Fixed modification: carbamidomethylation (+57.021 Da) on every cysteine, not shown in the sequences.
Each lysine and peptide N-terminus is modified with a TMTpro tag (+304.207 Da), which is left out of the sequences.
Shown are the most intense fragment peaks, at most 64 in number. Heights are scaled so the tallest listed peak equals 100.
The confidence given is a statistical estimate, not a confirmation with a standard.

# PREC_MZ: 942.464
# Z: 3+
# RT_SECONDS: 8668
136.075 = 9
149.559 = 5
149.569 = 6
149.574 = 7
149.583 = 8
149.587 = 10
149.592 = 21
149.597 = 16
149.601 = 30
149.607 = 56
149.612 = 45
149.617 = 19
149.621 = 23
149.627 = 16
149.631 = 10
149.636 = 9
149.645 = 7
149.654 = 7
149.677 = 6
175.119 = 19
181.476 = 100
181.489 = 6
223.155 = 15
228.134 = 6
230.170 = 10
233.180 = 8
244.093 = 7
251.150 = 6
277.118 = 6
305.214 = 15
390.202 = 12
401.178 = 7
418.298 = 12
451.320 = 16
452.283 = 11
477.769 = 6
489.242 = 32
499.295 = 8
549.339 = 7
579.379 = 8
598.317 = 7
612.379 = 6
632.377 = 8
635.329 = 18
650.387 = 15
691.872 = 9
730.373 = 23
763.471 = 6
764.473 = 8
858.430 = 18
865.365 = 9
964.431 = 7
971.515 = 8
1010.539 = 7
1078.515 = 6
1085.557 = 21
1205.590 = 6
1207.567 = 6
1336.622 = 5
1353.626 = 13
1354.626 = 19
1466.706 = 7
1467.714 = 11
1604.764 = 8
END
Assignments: 489.242 [y4], 730.373 [b3], 1085.557 [b6], 175.119 [y1], 1354.626 [y12 iso1], 858.430 [b4], 305.214 [whole tag], 1353.626 [y12], 390.202 [internal IFE], 1467.714 [y13 iso1], 452.283 [b1], 865.365 [y8], 136.075 [imm(Y)], 971.515 [b5], 1466.706 [y13], 964.431 [y9], 401.178 [y3-NH3], 1205.590 [b7-NH3]
What it could be:
1. FYDQLNHHIFELVSSSDANER (99%)
Calculated monoisotopic mass: 2824.3741 Da
Matched intensity: 28%
Backbone bonds with an ion: 11 of 20
Order not shown by the fragments: Y2-D3, F10-L12, S14-D17, A18-E20

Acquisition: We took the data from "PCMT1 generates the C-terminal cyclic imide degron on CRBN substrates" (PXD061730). Species listed for the study: Homo sapiens and Mus musculus. Recorded for this sample: run type: fraction series; material: hippocampus; tmt channels: wild type and Crbn knockout mice (4 each); fraction: 7. The digestion used trypsin. The fragmentation method was HCD, and the measurements were made on Orbitrap Eclipse.